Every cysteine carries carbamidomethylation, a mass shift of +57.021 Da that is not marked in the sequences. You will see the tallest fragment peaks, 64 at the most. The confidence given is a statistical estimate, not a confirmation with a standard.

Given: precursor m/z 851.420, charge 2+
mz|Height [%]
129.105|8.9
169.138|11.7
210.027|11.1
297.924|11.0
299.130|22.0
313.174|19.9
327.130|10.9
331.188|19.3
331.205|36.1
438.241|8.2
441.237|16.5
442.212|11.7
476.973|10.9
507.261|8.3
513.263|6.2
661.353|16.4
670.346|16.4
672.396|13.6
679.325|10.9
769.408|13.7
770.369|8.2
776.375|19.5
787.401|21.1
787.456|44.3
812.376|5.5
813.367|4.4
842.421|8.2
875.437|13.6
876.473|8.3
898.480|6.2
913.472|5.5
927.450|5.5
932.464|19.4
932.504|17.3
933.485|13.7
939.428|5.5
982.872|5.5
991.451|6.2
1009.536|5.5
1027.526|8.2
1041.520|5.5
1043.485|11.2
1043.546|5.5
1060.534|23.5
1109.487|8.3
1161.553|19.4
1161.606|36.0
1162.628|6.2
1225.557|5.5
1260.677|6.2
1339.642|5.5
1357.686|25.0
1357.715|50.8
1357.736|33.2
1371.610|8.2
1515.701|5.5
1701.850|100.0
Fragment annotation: 661.353 y6 | 776.375 y7 | 875.437 y8 | 932.464 y9 | 1060.534 y10 | 1161.553 y11 | 1357.686 y13 | 770.369 b8 | 1043.485 y10-NH3 | 670.346 y13-H2O^2 | 327.130 b4-H2O | 1225.557 b13-H2O | 842.421 parent-H2O^2
Candidates:
#1 ADGTPVTQGVDTTQPSK 90%
Mods: none; Chemical formula: C70H116N20O29; Calculated mass: 1700.8217 Da; Backbone bonds with an ion: 7 of 16; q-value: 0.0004; Neutral mass: 1700.825 Da; Residues whose order the peaks leave open: A1-T4, P5-V6, T12-K17

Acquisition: Digested with trypsin.